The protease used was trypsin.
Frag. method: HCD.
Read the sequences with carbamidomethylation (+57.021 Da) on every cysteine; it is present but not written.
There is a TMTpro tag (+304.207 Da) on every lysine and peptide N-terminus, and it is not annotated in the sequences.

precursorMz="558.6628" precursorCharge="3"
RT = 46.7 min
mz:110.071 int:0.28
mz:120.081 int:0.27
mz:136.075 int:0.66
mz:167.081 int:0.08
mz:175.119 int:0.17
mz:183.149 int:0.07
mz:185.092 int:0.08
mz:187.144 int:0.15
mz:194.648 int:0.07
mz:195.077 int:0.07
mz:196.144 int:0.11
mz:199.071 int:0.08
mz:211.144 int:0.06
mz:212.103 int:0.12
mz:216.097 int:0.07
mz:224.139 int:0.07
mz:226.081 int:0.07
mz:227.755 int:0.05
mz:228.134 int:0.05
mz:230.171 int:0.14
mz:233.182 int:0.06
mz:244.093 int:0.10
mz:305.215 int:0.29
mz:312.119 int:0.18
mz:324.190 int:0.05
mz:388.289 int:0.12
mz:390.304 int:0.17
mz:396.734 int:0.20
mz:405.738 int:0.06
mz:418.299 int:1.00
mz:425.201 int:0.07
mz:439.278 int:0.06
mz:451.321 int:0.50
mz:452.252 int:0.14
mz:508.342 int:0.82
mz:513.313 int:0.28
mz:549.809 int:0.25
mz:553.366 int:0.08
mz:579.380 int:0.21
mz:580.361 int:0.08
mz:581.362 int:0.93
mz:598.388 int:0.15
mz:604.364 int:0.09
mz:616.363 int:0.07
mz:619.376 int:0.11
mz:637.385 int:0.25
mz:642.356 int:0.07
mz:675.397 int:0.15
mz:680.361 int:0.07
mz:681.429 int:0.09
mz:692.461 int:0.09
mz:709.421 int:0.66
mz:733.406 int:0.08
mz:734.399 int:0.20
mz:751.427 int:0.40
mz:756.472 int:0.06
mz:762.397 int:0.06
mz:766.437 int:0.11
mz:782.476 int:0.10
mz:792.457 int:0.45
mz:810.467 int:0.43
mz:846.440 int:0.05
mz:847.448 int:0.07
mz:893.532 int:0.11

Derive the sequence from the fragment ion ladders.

The precursor's neutral mass is 1672.967 Da, given m/z 558.6628 and charge 3+.

y ladder, starting at 19.018 for water plus a proton, read from the C-terminus:
y1 451.321: +432.303 = K(+304.21)
y2 508.342: +57.021 = G
y3 637.385: +129.043 = E
y4 751.427: +114.042 = N
Step from the last y ion to MH+: 922.55 = a gap of unknown composition

The b series is read from the N-terminus and starts from a proton (1.007):
b1 418.299: +417.292 = L/I with the terminal +304.21
b2 581.362: +163.063 = Y
b3 709.421: +128.059 = Q
b4 810.467: +101.046 = T

b 810.467 plus y 751.427 differs from the neutral mass plus two protons by 113.09 = L/I

Assigned peptide LYQTLNEGK, theoretical mass 1672.965 Da. The steps do not tell L from I, so the letters chosen there are not shown by the ladders.

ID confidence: very strong, 99%
Marked peaks: 136.08: imm. Y; 216.10: NE-CO internal; 226.08: NE-H2O internal; 228.13: LN internal; 244.09: NE internal; 305.22: whole tag; 390.30: a1+; 418.30: b1+; 451.32: y1+; 508.34: y2+; 553.37: a2+; 581.36: b2+; 619.38: y3-H2O+; 637.39: y3+; 681.43: a3+; 709.42: b3+; 734.40: y4-NH3+; 751.43: y4+; 782.48: a4+; 792.46: b4-H2O+; 810.47: b4+